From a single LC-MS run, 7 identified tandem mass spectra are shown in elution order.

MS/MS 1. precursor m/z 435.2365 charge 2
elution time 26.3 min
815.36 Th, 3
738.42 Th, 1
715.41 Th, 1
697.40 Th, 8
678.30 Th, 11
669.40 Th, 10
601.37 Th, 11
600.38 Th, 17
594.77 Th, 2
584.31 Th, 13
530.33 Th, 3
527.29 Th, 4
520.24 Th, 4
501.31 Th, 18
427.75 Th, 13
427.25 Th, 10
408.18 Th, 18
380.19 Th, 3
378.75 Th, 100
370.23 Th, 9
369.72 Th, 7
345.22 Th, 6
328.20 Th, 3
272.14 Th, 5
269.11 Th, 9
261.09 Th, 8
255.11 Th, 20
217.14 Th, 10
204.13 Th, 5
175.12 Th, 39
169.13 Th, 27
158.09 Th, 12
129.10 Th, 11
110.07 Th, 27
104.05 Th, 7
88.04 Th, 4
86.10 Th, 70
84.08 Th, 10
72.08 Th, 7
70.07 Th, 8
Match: MHAIIER (confidence 0.95)
Mods: none | Error: -0.5 ppm | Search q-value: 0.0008 | Protein match: Splicing factor, suppressor of white-apricot homolog (Sfswap, Q3USH5)
Fragment assignments: y(1) (175.12) | y(4) (530.33) | y(5) (601.37) | y(6) (738.42) | y(6)++ (369.72) | b(2) (269.11) | y(1)-NH3 (158.09) | internal AIIE (427.25) | imm. L/I (86.10) | imm. M (104.05) | imm. H (110.07)

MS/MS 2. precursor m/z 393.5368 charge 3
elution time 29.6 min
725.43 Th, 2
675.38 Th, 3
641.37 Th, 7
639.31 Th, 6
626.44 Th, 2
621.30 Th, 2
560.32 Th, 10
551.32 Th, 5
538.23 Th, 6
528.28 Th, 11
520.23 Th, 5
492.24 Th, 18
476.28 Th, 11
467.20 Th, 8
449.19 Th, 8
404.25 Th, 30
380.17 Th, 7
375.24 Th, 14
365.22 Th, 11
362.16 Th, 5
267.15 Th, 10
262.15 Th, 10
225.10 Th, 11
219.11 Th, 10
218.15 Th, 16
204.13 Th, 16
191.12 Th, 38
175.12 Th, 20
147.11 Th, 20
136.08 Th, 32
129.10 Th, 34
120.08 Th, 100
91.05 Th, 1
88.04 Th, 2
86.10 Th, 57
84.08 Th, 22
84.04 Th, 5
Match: HQNSALYFAK (confidence 0.99)
Mods: none | Error: +0.5 ppm | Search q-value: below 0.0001 | Protein match: M-phase phosphoprotein 8 (Mphosph8, Q3TYA6)
Fragment assignments: y(1) (147.11) | y(2) (218.15) | y(3) (365.22) | y(4) (528.28) | y(5) (641.37) | y(7)+++ (267.15) | b(3) (380.17) | b(4) (467.20) | b(5) (538.23) | y(1)-H2O (129.10) | b(3)-H2O (362.16) | b(4)-H2O (449.19) | b(4)-H2O++ (225.10) | b(5)-H2O (520.23) | internal FA-CO (191.12) | internal FA (219.11) | imm. Q-NH3 (84.04) | imm. K-NH3 (84.08) | imm. L/I (86.10) | imm. F (120.08) | imm. Y (136.08)

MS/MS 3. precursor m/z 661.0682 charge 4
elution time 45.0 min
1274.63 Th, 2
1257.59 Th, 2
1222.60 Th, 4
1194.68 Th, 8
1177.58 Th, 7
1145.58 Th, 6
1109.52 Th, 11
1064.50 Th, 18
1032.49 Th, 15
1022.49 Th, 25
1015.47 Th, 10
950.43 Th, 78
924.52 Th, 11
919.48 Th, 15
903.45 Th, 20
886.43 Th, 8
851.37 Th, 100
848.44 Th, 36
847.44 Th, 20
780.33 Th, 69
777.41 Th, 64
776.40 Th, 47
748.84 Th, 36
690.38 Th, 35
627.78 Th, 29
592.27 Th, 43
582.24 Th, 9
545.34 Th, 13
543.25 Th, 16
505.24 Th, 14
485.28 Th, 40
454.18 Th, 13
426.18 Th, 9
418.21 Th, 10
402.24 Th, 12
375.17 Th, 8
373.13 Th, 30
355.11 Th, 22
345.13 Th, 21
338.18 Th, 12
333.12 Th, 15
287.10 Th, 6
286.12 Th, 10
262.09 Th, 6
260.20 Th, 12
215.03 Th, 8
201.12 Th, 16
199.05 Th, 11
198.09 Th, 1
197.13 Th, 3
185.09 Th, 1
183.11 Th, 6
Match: EQREPHSFQDLEIENEDLREK (confidence 0.90)
Mods: none | Error: +0.8 ppm | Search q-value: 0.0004 | Protein match: Uveal autoantigen with coiled-coil domains and ankyrin repeats (Uaca, Q8CGB3)
Fragment assignments: y(4) (545.34) | y(7) (903.45) | y(8) (1032.49) | y(9) (1145.58) | y(10) (1274.63) | b(4) (543.25) | b(10)++ (627.78) | b(12)++ (748.84) | y(7)-NH3 (886.43) | y(8)-NH3 (1015.47) | y(10)-NH3 (1257.59)

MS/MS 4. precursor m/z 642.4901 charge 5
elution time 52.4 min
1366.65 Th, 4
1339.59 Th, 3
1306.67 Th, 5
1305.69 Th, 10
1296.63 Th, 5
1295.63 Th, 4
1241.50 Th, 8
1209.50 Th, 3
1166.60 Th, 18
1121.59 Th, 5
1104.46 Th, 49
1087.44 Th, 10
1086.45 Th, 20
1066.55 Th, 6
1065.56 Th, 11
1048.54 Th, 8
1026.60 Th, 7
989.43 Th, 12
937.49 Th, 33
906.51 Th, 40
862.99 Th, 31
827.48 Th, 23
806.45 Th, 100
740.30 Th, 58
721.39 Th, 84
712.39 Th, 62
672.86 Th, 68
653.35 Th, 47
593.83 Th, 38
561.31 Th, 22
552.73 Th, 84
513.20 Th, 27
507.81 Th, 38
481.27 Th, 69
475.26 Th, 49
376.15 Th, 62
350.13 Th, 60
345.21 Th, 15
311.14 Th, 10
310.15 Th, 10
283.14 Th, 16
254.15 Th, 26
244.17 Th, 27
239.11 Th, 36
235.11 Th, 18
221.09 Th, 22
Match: THAKDGESYDPYDFSEAETQMPQVHTPK (confidence 0.90)
Mods: none | Error: +1.6 ppm | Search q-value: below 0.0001 | Protein match: DNA replication licensing factor MCM3 (Mcm3, P25206)
Fragment assignments: y(2) (244.17) | y(3) (345.21) | y(7) (806.45) | y(8) (937.49) | y(9) (1065.56) | y(10) (1166.60) | y(11) (1295.63) | b(2) (239.11) | b(3) (310.15) | b(9) (989.43) | b(10) (1104.46) | b(10)++ (552.73) | b(13)++ (740.30) | y(9)-NH3 (1048.54) | b(10)-H2O (1086.45) | b(10)-NH3 (1087.44) | b(22)-H2O++ (1241.50) | internal DFS (350.13) | internal YDP (376.15) | internal YDFS (513.20) | y(11) isotope (1296.63)

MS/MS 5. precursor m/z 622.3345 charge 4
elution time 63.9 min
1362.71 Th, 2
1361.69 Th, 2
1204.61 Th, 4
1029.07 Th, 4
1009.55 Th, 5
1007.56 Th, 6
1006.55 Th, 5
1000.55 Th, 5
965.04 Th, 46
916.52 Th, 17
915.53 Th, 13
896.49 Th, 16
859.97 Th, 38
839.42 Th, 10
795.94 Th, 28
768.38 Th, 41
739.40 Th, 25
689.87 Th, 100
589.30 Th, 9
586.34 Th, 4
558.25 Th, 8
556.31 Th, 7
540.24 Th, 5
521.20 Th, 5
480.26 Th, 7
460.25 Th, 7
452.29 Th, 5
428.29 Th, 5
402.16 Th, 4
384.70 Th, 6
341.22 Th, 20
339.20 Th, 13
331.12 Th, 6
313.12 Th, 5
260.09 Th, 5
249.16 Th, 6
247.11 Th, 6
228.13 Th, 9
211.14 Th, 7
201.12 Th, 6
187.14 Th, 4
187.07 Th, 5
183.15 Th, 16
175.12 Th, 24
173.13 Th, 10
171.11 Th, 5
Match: GVADSGAPIQLVPFNREEFVGKR (confidence 0.90)
Mods: none | Error: +0.5 ppm | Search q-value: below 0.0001 | Protein match: MORC family CW-type zinc finger protein 4 (Morc4, Q8BMD7)
Fragment assignments: y(1) (175.12) | y(11)++ (689.87) | y(11)+++ (460.25) | y(12)++ (739.40) | y(13)++ (795.94) | y(14)++ (859.97) | y(15)++ (916.52) | y(16)++ (965.04) | y(17)++ (1000.55) | y(18)++ (1029.07) | b(3) (228.13) | b(7) (558.25) | b(9) (768.38) | y(11)-NH3 (1361.69) | b(7)-H2O (540.24) | internal VA (171.11) | internal PI-CO (183.15) | internal AD (187.07) | internal PI (211.14) | internal DSG (260.09) | internal ADSG (331.12) | internal PIQ (339.20) | internal QLV (341.22) | internal PIQL (452.29)

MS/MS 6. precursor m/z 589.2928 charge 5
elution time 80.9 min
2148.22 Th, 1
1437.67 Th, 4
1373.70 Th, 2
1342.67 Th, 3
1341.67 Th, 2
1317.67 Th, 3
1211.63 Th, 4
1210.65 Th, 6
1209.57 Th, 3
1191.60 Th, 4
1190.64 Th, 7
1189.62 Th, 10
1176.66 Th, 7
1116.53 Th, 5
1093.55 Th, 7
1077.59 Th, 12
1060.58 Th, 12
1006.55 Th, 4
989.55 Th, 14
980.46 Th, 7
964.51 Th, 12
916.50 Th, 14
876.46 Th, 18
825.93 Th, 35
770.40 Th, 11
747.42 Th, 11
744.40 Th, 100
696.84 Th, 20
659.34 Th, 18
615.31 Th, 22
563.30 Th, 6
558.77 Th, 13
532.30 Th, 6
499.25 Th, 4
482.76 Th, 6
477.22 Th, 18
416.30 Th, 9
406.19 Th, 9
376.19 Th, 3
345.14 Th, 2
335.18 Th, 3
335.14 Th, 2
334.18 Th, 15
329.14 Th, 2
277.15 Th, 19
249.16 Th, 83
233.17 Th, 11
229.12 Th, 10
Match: VEESGEHVILGTGELYLDCVMHDLRK (confidence 0.90)
Mods: none | Error: -1.3 ppm | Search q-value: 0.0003 | Protein match: 116 kDa U5 small nuclear ribonucleoprotein component (Eftud2, O08810)
Fragment assignments: y(3) (416.30) | y(9) (1116.53) | y(9)++ (558.77) | y(10)++ (615.31) | y(11)++ (696.84) | b(2) (229.12) | b(9) (980.46) | b(10) (1093.55) | b(14) (1437.67)
Likely also present: LYGLQEALEIAREMK (3+, m/z 588.65): b(2) (277.15) | b(3) (334.18) | y(4) (563.30) | y(6) (747.42) | y(7) (876.46) | y(8) (989.55) | y(9) (1060.58) | y(10) (1189.62)

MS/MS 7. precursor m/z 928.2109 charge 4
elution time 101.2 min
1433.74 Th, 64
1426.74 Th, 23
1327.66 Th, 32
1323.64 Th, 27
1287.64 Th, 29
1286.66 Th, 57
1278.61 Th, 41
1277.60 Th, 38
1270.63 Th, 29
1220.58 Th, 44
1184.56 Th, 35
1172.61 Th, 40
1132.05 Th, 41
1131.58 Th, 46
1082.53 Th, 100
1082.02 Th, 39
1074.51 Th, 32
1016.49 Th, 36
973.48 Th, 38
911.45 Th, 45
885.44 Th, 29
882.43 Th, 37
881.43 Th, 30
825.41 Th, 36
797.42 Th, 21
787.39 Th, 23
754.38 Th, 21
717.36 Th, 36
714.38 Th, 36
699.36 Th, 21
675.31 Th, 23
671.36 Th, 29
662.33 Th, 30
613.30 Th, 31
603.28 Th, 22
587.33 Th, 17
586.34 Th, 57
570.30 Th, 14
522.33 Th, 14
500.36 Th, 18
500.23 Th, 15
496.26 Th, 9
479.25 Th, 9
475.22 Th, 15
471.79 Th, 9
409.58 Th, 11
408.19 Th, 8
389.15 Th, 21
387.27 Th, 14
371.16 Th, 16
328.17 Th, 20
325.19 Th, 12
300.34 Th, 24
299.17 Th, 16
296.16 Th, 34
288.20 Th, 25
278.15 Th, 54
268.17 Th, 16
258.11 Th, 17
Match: LTMEQIAEKINAGFGDDLNCIFNDDNAEKLVLR (confidence 0.90)
Mods: none | Error: +0.5 ppm | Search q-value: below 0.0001 | Protein match: DNA-directed RNA polymerase II subunit RPB1 (Polr2a, P08775)
Fragment assignments: y(2) (288.20) | y(3) (387.27) | y(4) (500.36) | y(8)++ (471.79) | y(10) (1172.61) | y(11) (1286.66) | y(12) (1433.74) | y(12)++ (717.36) | y(14)++ (825.41) | y(15)++ (882.43) | y(19)++ (1082.53) | y(21)++ (1184.56) | b(4) (475.22) | b(5) (603.28) | b(7) (787.39) | b(3)-H2O (328.17) | b(10)-H2O++ (570.30) | internal MEQ (389.15)

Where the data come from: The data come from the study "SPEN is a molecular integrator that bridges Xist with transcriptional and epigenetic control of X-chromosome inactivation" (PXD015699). The sample was sourced from Mus musculus. Sample conditions: material: nuclear extract; extract: GFP-trap immunoprecipitate. Protease for the digest: trypsin. The measurements used Q Exactive HF-X as the mass spectrometer and HCD for fragmentation.